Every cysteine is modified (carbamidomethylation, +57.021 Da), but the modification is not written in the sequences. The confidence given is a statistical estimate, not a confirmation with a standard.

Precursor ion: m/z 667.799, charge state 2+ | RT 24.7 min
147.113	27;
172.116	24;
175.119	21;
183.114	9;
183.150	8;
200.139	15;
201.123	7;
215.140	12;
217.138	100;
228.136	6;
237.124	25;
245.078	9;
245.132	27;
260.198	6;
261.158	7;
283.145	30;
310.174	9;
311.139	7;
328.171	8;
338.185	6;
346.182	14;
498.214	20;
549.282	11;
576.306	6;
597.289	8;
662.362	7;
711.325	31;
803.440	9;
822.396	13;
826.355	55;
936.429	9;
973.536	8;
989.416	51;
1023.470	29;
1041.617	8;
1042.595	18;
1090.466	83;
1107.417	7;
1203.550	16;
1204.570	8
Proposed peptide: MLTYDNVCYR
Chance of being right: 0.99
Modified residues: only the fixed ones
Elemental formula: C57H87N15O18S2
Theoretical neutral mass: 1333.5795 Da
Matched intensity: 58%
Bonds covered: 9 of 9
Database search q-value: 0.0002
Precursor neutral mass: 1333.583 Da
Order not fixed by the main ion series: none
Interpreted peaks:
147.113	27 unassigned;
172.116	24 unassigned;
175.119	21 y_1;
183.114	9 unassigned;
183.150	8 unassigned;
200.139	15 unassigned;
201.123	7 unassigned;
215.140	12 internal LT;
217.138	100 a_2;
228.136	6 unassigned;
237.124	25 unassigned;
245.078	9 unassigned;
245.132	27 b_2;
260.198	6 unassigned;
261.158	7 unassigned;
283.145	30 unassigned;
310.174	9 unassigned;
311.139	7 unassigned;
328.171	8 b_3-H2O;
338.185	6 y_2;
346.182	14 b_3;
498.214	20 y_3;
549.282	11 unassigned;
576.306	6 unassigned;
597.289	8 y_4;
662.362	7 unassigned;
711.325	31 y_5;
803.440	9 unassigned;
822.396	13 unassigned;
826.355	55 y_6;
936.429	9 unassigned;
973.536	8 unassigned;
989.416	51 y_7;
1023.470	29 unassigned;
1041.617	8 unassigned;
1042.595	18 unassigned;
1090.466	83 y_8;
1107.417	7 unassigned;
1203.550	16 y_9;
1204.570	8 unassigned

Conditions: Recorded for this sample: organism: Plasmodium falciparum; strain: NF54; extract: streptavidin pull-down of biotinylated proteins; method: nanoLC-MS/MS Orbitrap Exploris 480 DDA positive mode. Cleavage enzyme: trypsin. Fragmentation | HCD.